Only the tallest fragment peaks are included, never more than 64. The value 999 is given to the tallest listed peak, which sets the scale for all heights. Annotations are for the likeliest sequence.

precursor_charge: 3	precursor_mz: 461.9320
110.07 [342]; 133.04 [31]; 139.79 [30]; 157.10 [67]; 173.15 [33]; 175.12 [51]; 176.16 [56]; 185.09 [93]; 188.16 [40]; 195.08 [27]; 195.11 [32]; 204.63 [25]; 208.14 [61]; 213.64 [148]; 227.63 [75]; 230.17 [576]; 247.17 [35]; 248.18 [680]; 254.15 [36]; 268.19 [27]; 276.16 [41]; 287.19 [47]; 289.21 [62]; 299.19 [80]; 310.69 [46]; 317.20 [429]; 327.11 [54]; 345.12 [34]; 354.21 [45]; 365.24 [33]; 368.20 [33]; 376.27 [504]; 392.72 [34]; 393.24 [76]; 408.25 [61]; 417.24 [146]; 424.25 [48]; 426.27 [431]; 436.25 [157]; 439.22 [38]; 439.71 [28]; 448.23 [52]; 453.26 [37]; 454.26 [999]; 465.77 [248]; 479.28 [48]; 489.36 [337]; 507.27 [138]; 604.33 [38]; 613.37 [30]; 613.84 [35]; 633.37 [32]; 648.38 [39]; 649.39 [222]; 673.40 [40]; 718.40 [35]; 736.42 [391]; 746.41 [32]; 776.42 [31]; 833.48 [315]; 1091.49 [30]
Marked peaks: Imm-H = 110.07, Imm-C(cam) = 133.04, internal PS-CO = 157.10, internal PS = 185.09, internal PP = 195.11, b(2) 2+ = 227.63, intact tag = 230.17, b(3) 2+ = 276.16, a(1) = 289.21, b(1) = 317.20, internal PSC(cam)-H2O = 327.11, internal PSC(cam) = 345.12, b(5) 2+ = 368.20, y(1) = 376.27, y(5) 2+ = 417.24, a(2) = 426.27, b(2)-H2O = 436.25, b(6)-H2O 2+ = 439.22, b(6) 2+ = 448.23, b(2) = 454.26, y(6) 2+ = 465.77, y(2) = 489.36, y(3) = 649.39, y(4)-H2O = 718.40, y(4) = 736.42, y(5) = 833.48
Call: (tmt)-SHPPSC(cam)IK(tmt) 99%
Elemental formula: C55[13C]8H104N14[15N]2O16S | Theoretical neutral mass: 1382.7746 Da | Error: -0.3 ppm | Explained intensity: 72% | Bonds covered: 7 of 7 | From protein: Complement factor H (CFH, P08603) | Protein positions: 979-986 | Protein's organism: Homo sapiens

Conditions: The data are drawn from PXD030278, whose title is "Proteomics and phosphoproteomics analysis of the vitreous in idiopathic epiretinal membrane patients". The biological source of the sample is Homo sapiens. Recorded for this sample: material: vitreous humor. Peptides were generated by digestion with trypsin. MS instrument: Orbitrap Exploris 480 | fragmentation: HCD.